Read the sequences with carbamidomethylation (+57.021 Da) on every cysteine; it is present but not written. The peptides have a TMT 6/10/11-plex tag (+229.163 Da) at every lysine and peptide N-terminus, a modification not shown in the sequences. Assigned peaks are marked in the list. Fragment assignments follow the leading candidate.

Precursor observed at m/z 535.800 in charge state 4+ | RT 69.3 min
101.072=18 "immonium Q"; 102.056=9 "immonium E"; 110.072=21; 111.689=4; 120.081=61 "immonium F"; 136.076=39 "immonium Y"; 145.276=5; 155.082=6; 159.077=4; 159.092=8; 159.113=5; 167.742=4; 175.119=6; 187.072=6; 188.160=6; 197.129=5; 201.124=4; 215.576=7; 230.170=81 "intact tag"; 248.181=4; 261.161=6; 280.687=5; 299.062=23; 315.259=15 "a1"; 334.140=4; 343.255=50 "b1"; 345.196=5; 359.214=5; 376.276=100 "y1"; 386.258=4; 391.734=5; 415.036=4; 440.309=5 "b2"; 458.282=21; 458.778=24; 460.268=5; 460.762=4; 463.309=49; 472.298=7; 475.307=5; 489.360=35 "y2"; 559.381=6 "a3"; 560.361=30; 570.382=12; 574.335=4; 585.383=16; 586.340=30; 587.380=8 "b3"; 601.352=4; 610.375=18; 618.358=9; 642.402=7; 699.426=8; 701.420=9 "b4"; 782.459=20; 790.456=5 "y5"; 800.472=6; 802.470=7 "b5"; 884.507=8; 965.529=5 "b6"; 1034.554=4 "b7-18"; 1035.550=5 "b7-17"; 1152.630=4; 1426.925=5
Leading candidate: LPFNTYSVQAGEDLK, 99%
Calculated mass: 2139.1618 Da
Bonds covered: 9 of 14
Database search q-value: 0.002
Source protein: Titin (Ttn, A2ASS6)
Location: 26105-26119
Protein's organism: Mus musculus
Neutral mass: 2139.171 Da
Order taken from the database: S7-A10, G11-D13

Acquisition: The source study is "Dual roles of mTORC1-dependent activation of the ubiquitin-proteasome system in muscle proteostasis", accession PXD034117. Sample origin: Mus musculus. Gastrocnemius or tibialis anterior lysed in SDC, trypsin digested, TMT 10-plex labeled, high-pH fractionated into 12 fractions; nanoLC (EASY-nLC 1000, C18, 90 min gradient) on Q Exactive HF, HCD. The sample: material: skeletal muscle. The peptides result from digestion with trypsin. Mass spectrometer: Q Exactive HF.